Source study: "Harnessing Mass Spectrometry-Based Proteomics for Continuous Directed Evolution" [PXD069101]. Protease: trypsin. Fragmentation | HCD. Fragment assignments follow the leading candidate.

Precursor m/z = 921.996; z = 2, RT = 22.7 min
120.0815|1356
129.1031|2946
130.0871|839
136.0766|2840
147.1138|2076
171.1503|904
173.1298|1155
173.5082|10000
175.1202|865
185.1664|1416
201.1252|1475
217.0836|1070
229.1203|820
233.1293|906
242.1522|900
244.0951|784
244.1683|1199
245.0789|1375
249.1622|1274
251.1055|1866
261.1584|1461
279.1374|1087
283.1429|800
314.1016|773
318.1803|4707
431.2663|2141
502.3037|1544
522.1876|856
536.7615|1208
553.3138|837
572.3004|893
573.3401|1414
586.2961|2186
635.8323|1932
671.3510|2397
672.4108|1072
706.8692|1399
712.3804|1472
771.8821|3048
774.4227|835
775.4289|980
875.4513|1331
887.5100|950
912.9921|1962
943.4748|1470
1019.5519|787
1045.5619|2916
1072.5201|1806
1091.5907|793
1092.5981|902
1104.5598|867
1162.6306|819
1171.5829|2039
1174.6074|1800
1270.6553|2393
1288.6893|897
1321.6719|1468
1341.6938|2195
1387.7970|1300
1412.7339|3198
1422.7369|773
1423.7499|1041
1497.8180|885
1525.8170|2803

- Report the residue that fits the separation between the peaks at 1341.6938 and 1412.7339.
  gap=71.0401; residue=alanine (A); residue mass=71.0371

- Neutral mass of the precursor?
  In daltons, 1841.977, from (m/z − 1.00728) × 2.

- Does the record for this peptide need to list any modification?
  No, there is none to report.

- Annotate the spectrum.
  147.1138 [y1], 261.1584 [y2], 318.1803 [y3], 431.2663 [y4], 502.3037 [y5], 573.3401 [y6], 672.4108 [y7], 1162.6306 [y11], 553.3138 [b5], 943.4748 [b8], 1072.5201 [b9], 536.7615 [b9^2], 1171.5829 [b10], 586.2961 [b10^2], 1270.6553 [b11], 635.8323 [b11^2], 1341.6938 [b12], 671.3510 [b12^2], 1412.7339 [b13], 706.8692 [b13^2], 1525.8170 [b14], 129.1031 [y1-H2O], 130.0871 [y1-NH3], 1497.8180 [a14], 912.9921 [parent-H2O^2], 201.1252 [internal EV-CO], 217.0836 [internal DE-CO], 229.1203 [internal EV], 242.1522 [internal VAA], 245.0789 [internal DE], 120.0815 [imm F]

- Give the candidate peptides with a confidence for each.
  VRAPEQFDEVVAAIGNK
Posterior probability: 99%